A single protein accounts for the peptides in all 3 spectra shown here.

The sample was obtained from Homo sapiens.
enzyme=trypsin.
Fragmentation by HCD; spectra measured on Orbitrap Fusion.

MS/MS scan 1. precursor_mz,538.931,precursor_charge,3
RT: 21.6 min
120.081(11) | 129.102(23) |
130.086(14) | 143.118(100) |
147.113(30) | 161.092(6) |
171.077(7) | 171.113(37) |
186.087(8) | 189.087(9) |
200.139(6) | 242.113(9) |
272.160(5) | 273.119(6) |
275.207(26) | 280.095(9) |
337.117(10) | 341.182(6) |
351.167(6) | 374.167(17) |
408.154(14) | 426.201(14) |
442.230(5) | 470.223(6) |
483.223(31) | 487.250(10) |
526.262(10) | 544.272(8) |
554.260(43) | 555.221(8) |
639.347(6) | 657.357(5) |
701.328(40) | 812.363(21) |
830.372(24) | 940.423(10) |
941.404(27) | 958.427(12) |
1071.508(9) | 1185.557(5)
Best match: AVTSANIQEFAGC(+47.98)KK [0.85]
Identified fragments: 120.081 = immonium F | 129.102 = y(1)-H2O | 130.086 = y(1)-NH3 | 143.118 = a(2) | 147.113 = y(1) | 161.092 = internal-TS-CO | 171.077 = internal-TS-H2O | 171.113 = b(2) | 186.087 = internal-AN | 189.087 = internal-TS | 242.113 = y(4)++ | 272.160 = b(3) | 273.119 = internal-SAN | 275.207 = y(2) | 280.095 = internal-C(+47.98)K | 337.117 = internal-GC(+47.98)K | 341.182 = b(4)-H2O | 351.167 = y(6)++ | 374.167 = internal-TSAN | 408.154 = internal-AGC(+47.98)K | 426.201 = y(3) | 483.223 = y(4) | 526.262 = b(6)-H2O | 544.272 = b(6) | 554.260 = y(5) | 639.347 = b(7)-H2O | 657.357 = b(7) | 701.328 = y(6) | 812.363 = y(7)-H2O | 830.372 = y(7) | 940.423 = y(8)-H2O | 941.404 = y(8)-NH3 | 958.427 = y(8) | 1071.508 = y(9) | 1185.557 = y(10)

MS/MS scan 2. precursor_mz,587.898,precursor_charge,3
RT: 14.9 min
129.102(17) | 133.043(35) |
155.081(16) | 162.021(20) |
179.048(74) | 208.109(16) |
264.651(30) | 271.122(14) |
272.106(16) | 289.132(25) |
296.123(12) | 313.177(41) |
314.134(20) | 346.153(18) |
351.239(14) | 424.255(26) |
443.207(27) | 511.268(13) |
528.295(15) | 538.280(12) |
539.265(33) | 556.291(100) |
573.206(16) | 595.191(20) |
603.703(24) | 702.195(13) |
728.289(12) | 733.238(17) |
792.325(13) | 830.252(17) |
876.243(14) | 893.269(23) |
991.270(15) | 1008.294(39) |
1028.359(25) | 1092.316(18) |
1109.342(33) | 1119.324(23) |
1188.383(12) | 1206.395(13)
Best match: C(+57.02)KGPLPTDC(+57.02)C(+57.02)HEQC(+57.02) [0.99]
Identified fragments: 133.043 = a(1) | 155.081 = internal-GP | 179.048 = y(1) | 271.122 = b(2)-H2O | 272.106 = b(2)-NH3 | 289.132 = b(2) | 296.123 = internal-PTD-H2O | 314.134 = internal-PTD | 346.153 = b(3) | 443.207 = b(4) | 528.295 = a(5) | 538.280 = b(5)-H2O | 539.265 = b(5)-NH3 | 556.291 = b(5) | 573.206 = y(4) | 595.191 = y(9)-NH3++ | 603.703 = y(9)++ | 728.289 = b(12)++ | 733.238 = y(5) | 792.325 = b(13)++ | 876.243 = y(6)-NH3 | 893.269 = y(6) | 991.270 = y(7)-NH3 | 1008.294 = y(7) | 1092.316 = y(8)-NH3 | 1109.342 = y(8) | 1188.383 = y(9)-H2O | 1206.395 = y(9)

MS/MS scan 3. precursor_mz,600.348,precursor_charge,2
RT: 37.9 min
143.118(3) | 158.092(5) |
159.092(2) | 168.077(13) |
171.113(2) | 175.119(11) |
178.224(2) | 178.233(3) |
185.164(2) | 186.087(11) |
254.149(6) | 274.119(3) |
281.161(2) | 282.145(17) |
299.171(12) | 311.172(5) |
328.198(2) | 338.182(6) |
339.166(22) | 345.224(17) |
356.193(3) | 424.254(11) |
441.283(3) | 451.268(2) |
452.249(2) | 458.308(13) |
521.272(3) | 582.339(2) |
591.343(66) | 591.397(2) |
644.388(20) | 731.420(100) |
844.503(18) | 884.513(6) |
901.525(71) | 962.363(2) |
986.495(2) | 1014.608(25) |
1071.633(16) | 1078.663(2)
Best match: QGLGISWLGLR [0.99]
Identified fragments: 143.118 = internal-GL-CO | 158.092 = a(2) | 159.092 = immonium W | 168.077 = b(2)-H2O | 171.113 = internal-GL | 175.119 = y(1) | 186.087 = b(2) | 274.119 = internal-SW | 281.161 = b(3)-H2O | 282.145 = b(3)-NH3 | 299.171 = b(3) | 328.198 = y(3)-NH3 | 338.182 = b(4)-H2O | 339.166 = b(4)-NH3 | 345.224 = y(3) | 356.193 = b(4) | 441.283 = y(4)-NH3 | 451.268 = y(8)++ | 452.249 = b(5)-NH3 | 458.308 = y(4) | 591.343 = parent-H2O++ | 644.388 = y(5) | 731.420 = y(6) | 844.503 = y(7) | 901.525 = y(8) | 1014.608 = y(9) | 1071.633 = y(10)

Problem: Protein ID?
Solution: Receptor tyrosine-protein kinase erbB-2 (ERBB2, P04626).

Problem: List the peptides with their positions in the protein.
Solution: CKGPLPTDCCHEQC (227-240), AVTSANIQEFAGCKK (355-369), QGLGISWLGLR (446-456).

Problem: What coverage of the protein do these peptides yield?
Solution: Coverage = 40/1255 residues = 3%.